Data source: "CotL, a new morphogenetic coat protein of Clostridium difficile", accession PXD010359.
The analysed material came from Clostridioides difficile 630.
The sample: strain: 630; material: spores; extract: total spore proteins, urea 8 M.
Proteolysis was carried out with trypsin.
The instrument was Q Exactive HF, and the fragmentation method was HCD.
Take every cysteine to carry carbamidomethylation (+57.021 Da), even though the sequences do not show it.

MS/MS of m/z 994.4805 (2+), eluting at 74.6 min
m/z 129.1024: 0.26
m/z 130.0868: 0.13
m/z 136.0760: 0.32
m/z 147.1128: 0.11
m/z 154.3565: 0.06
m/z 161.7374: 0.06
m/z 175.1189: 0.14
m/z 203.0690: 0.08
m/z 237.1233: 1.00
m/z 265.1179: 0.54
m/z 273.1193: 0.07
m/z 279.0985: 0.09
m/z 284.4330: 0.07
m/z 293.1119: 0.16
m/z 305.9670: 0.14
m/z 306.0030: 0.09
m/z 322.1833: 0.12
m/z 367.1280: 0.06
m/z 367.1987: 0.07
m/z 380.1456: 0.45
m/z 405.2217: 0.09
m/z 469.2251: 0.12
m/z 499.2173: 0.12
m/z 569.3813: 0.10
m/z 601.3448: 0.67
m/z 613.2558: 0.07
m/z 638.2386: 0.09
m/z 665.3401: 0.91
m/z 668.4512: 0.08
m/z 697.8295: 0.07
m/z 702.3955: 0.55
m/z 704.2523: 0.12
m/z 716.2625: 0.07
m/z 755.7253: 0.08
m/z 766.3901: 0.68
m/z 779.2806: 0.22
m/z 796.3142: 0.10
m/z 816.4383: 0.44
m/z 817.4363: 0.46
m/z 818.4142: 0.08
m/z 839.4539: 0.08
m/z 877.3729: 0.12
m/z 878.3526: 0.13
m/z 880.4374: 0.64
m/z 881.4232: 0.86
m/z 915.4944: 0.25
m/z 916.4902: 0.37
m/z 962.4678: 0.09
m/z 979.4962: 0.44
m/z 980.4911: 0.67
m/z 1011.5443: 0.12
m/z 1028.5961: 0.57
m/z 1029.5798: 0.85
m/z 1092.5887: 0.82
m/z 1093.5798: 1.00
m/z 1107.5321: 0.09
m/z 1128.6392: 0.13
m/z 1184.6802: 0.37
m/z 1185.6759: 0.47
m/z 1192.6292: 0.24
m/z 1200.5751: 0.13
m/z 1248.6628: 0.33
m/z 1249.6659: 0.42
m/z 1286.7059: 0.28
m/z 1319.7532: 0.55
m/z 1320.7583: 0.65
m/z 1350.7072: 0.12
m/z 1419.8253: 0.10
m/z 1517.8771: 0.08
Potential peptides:
1) TYDSGNTGVLVN[Deamidated]TPVM[Oxidation]FR (high, 90%)
Mods: deamidation on N12 and oxidation on M16; Calculated mass: 1986.9357 Da; Matched intensity: 57%; Cleavages seen: 13 of 17; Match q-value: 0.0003; Protein match: (R)-2-hydroxy-4-methylpentanoate CoA-transferase (hadA, Q5U921); Residues: 340-357; Species: Clostridioides difficile; Neutral mass: 1986.946 Da
Fragment annotation:
- y1, 175.12
- y2, 322.18
- y3, 469.23
- y5, 665.34
- y6, 766.39
- y7, 881.42
- y8, 980.49
- y9, 1093.58
- y10, 1192.63
- y11, 1249.67
- y12, 1350.71
- b2, 265.12
- b3, 380.15
- b6, 638.24
- b8, 796.31
- b11, 1107.53
- y3-CH4SO, 405.22
- y5-CH4SO, 601.34
- y6-CH4SO, 702.40
- y8-CH4SO, 916.49
- y8-H2O, 962.47
- y9-CH4SO, 1029.58
- y10-CH4SO, 1128.64
- y12-CH4SO, 1286.71
- b8-NH3, 779.28
- b9-H2O, 877.37
- b9-NH3, 878.35
- a2, 237.12
- internal GNT, 273.12
- internal YD, 279.10
- immonium Y, 136.08